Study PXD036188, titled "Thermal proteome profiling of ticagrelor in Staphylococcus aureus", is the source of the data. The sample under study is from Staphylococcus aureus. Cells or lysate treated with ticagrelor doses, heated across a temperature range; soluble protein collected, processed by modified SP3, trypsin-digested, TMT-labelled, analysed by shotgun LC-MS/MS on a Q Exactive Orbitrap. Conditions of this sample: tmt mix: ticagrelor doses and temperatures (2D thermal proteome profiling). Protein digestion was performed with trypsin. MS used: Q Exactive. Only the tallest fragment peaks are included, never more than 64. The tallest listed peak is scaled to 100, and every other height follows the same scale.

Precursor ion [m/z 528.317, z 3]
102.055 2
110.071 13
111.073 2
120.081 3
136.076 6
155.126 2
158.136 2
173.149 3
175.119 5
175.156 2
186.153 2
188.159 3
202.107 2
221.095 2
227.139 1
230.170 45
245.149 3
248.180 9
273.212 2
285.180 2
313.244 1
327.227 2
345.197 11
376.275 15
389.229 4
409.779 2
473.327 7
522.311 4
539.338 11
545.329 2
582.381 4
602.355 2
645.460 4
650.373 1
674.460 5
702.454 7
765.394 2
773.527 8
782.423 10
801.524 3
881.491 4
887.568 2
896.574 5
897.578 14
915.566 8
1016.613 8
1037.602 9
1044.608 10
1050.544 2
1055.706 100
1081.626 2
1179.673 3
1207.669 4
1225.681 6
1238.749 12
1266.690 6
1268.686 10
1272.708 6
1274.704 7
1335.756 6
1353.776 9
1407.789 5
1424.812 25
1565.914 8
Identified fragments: 376.275 is y1, 539.338 is y2, 782.423 is y4, 881.491 is y5, 1238.749 is y6, 345.197 is b1, 702.454 is b2, 801.524 is b3, 915.566 is b4, 1044.608 is b5, 1207.669 is b6, 650.373 is y3-H2O, 765.394 is y4-NH3, 674.460 is a2, 773.527 is a3, 887.568 is a4, 1016.613 is a5, 1179.673 is a6, 522.311 is p-H2O+++, 102.055 is immonium E, 136.076 is immonium Y, 230.170 is intact tag
Proposed peptides:
  (tmt)-DK(tmt)VNEYK(tmt) (very high)
PTMs: a TMT 6/10/11-plex tag on the N-terminus, a TMT 6/10/11-plex tag on K2 and a TMT 6/10/11-plex tag on K7
Monoisotopic mass: 1581.9335 Da
Explained intensity: 37%
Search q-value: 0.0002